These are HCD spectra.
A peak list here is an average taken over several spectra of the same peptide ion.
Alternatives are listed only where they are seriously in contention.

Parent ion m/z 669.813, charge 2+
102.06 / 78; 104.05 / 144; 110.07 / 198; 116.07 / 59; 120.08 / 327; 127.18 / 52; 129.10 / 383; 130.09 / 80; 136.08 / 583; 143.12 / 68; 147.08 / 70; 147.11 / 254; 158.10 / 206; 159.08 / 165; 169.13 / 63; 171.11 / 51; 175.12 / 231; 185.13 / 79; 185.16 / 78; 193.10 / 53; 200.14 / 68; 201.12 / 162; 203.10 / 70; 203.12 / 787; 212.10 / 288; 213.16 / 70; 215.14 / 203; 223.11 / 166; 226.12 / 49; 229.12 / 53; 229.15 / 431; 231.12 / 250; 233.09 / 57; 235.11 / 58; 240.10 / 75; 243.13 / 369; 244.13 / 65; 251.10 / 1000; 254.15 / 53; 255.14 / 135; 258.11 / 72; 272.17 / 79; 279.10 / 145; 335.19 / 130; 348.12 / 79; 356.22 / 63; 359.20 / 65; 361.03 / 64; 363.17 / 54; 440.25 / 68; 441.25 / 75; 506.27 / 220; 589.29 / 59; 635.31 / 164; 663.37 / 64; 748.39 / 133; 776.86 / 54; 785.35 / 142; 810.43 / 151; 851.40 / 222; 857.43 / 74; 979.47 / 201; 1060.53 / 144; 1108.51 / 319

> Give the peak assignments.
102.06  Imm-E
104.05  Imm-M
120.08  Imm-F
175.12  y1
203.12  a2
231.12  b2
255.14  y2-17
272.17  y2
359.20  y3
506.27  y4
635.31  y5
851.40  y7
979.47  y8
1108.51  y9

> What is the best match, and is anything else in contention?
MVEQCLEFSPR, probability 0.99

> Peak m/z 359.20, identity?
m/z 359.20 is identified as y3, representing the last 3 residues (SPR), charge 1+.

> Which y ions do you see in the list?
y1, y2, y3, y4, y5, y7, y8 and y9.

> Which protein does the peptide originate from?
1-deoxy-D-xylulose 5-phosphate reductoisomerase (dxr, P45568), residues 42 to 52.

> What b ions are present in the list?
b2.